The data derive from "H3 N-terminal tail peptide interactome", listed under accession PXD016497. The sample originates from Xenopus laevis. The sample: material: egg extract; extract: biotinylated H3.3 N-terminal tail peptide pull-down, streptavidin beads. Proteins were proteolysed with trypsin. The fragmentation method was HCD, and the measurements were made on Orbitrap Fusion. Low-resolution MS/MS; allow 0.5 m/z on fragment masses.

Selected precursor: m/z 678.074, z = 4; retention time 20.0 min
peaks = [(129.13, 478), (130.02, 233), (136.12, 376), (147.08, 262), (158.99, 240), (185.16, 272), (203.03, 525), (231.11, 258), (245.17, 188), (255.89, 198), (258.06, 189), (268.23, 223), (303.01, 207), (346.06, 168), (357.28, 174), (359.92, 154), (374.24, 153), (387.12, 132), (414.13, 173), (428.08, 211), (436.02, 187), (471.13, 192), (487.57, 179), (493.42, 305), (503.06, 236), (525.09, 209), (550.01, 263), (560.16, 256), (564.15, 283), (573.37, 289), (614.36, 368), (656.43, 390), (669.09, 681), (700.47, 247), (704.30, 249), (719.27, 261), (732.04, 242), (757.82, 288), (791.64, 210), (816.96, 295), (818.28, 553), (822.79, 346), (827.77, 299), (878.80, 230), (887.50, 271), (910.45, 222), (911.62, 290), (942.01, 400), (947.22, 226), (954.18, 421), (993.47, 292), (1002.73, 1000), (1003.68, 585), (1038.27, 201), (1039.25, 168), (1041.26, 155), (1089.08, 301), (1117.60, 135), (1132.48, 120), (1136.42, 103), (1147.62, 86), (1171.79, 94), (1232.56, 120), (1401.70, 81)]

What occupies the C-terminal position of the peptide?
Arginine, symbol R.

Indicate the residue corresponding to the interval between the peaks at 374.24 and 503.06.
Delta = 128.82; match: glutamate (E) (residue mass 129.04).

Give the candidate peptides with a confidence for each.
TEDTSTAPSTSAEKADGIDIDTEAKR
Match probability: 99%

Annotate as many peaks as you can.
203.03 -> a2; 231.11 -> b2; 303.01 -> y2 or y5++; 346.06 -> b3; 357.28 -> y3-NH3; 374.24 -> y3; 503.06 -> y4; 669.09 -> y19+++; 704.30 -> b14++; 719.27 -> y6; 910.45 -> y17++; 954.18 -> y18++; 1002.73 -> y19++; 1038.27 -> y20++; 1117.60 -> y10; 1132.48 -> y22++ or b12-NH3; 1232.56 -> y11